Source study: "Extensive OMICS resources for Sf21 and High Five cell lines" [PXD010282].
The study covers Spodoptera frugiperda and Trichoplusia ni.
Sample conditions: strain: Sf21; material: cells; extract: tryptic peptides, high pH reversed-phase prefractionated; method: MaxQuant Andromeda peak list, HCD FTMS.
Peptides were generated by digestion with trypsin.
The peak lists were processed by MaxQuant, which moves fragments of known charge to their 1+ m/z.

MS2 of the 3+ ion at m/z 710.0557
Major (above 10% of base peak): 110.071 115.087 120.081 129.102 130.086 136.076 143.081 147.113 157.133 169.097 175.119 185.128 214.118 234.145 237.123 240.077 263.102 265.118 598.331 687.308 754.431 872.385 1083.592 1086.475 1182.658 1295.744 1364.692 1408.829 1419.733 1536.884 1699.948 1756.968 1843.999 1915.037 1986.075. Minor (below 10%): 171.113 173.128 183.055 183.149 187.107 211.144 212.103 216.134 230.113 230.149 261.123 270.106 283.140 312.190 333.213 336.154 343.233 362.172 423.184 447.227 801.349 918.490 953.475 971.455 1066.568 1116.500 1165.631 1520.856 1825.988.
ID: AAAASGYQLLVLTDRPAGPTR (prob. 99%)
Modifications: none; Elemental formula: C93H154N28O29; Intensity explained: 57%; Backbone bonds with an ion: 13 of 20; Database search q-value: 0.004; Termini: one end was not made by the enzyme; Order not shown by the fragments: L12-D14, P16-T20
Fragment matches: a2 115.09, Y immonium 136.08, b2 143.08, internal PA 169.10, y1 175.12, internal AAS-H2O 212.10, b3 214.12, internal AAS 230.11, y6 598.33, y7 754.43, b19-NH3++ 918.49, y9-NH3 953.48, y10-NH3 1066.57, y10 1083.59, y11-NH3 1165.63, y11 1182.66, y12 1295.74, y13 1408.83, y14 1536.88, y15 1699.95, y16 1756.97, y17-H2O 1825.99, y17 1844.00, y18 1915.04, y19 1986.08